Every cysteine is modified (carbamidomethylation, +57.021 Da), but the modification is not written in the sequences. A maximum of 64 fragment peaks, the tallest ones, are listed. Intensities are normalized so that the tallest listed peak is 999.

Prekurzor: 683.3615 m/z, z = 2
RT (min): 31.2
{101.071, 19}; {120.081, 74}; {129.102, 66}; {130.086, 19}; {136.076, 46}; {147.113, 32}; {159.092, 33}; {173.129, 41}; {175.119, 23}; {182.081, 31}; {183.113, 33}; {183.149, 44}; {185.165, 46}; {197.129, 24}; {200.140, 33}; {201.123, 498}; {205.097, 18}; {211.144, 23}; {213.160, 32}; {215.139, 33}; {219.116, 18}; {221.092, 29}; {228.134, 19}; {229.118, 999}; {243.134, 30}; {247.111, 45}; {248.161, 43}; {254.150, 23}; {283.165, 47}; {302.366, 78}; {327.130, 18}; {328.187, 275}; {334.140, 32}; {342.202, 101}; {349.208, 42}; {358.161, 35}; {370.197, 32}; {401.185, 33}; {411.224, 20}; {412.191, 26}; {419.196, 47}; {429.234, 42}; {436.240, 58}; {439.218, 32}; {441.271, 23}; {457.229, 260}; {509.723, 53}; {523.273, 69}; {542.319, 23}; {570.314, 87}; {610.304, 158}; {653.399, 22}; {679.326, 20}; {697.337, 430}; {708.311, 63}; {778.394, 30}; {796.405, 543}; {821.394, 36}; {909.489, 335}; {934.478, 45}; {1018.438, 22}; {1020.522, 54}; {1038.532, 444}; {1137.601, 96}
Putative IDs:
- DLVEIVSSSSTTK (confidence 0.99)
Modified residues: none
Elemental formula: C57H100N14O24
Explained intensity: 81%
Peptide ends: one end was not made by the enzyme
Order not shown by the fragments: D1-L2
What each peak is: 129.102 y1-H2O | 130.086 y1-NH3 | 147.113 y1 | 185.165 int. LV-CO | 201.123 a2 | 213.160 int. LV | 215.139 int. EI-CO | 229.118 b2 | 243.134 int. EI | 248.161 y2 | 328.187 b3 | 342.202 int. LVE | 349.208 y3 | 429.234 a4 | 436.240 y4 | 439.218 b4-H2O | 441.271 int. VEIV | 457.229 b4 | 523.273 y5 | 542.319 a5 | 570.314 b5 | 610.304 y6 | 679.326 y7-H2O | 697.337 y7 | 778.394 y8-H2O | 796.405 y8 | 909.489 y9 | 1020.522 y10-H2O | 1038.532 y10 | 1137.601 y11

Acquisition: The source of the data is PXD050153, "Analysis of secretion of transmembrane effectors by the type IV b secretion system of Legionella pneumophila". In terms of species, the sample is from Legionella pneumophila. The study asks how transmembrane-domain effectors of Legionella pneumophila are secreted by the type IVb (Dot/Icm) secretion system. Bacterial crude membranes were separated on a sucrose density gradient into 12 fractions, and fractions were analysed by in-gel digestion and LC-MS/MS to profile effector localisation. Some inner membrane samples were urea-extracted before analysis. Proteins were digested with trypsin. Acquisition: HCD on Q Exactive.